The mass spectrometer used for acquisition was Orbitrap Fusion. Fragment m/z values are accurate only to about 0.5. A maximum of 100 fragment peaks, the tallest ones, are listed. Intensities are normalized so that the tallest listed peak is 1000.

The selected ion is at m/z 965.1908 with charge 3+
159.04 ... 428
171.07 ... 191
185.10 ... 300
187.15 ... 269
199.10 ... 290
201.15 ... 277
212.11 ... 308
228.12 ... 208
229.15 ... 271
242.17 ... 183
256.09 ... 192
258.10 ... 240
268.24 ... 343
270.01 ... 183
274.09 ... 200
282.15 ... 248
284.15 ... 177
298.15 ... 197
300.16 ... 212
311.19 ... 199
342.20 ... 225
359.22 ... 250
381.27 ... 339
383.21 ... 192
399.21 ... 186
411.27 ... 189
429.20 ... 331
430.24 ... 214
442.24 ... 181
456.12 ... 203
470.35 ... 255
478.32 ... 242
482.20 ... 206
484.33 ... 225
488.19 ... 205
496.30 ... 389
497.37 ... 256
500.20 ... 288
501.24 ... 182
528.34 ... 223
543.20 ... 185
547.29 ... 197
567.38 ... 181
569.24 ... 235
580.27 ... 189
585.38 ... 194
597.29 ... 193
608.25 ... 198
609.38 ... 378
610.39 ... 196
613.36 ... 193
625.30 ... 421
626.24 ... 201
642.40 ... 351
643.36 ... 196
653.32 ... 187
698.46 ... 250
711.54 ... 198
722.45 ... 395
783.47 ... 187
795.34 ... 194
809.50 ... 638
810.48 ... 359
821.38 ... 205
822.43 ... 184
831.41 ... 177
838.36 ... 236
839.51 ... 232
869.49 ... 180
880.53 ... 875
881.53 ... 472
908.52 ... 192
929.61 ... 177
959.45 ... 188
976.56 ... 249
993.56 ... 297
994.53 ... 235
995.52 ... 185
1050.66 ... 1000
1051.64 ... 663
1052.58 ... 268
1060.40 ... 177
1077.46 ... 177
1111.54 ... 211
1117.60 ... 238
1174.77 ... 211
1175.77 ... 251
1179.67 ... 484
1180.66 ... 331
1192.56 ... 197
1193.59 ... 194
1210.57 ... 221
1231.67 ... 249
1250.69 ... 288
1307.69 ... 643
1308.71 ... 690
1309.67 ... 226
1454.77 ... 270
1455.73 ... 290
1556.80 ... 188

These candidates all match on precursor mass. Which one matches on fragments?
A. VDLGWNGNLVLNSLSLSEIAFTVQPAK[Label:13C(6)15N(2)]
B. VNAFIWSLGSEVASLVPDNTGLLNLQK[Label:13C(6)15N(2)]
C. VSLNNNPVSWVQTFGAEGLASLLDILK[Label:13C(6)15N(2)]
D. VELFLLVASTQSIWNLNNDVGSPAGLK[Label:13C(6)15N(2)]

C.

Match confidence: very strong, 99%
Explained peaks: 159.04 [Imm-W], 187.15 [b_2], 268.24 [y_2], 282.15 [b_3-H2O], 300.16 [b_3], 381.27 [y_3], 478.32 [y_4-H2O], 496.30 [y_4], 528.34 [b_5], 609.38 [y_5], 610.39 [y_5 M+1], 625.30 [b_6-NH3], 626.24 [b_6-NH3 M+1], 642.40 [b_6], 643.36 [b_6 M+1], 722.45 [y_6], 809.50 [y_7], 810.48 [y_7 M+1], 821.38 [b_8-NH3], 838.36 [b_8], 880.53 [y_8], 881.53 [y_8 M+1], 959.45 [precursor-H2O^3+], 993.56 [y_9], 994.53 [y_9 M+1], 1050.66 [y_10], 1051.64 [y_10 M+1], 1111.54 [b_10], 1179.67 [y_11], 1180.66 [y_11 M+1], 1192.56 [b_11-H2O], 1210.57 [b_11], 1250.69 [y_12], 1307.69 [y_13], 1454.77 [y_14], 1455.73 [y_14 M+1]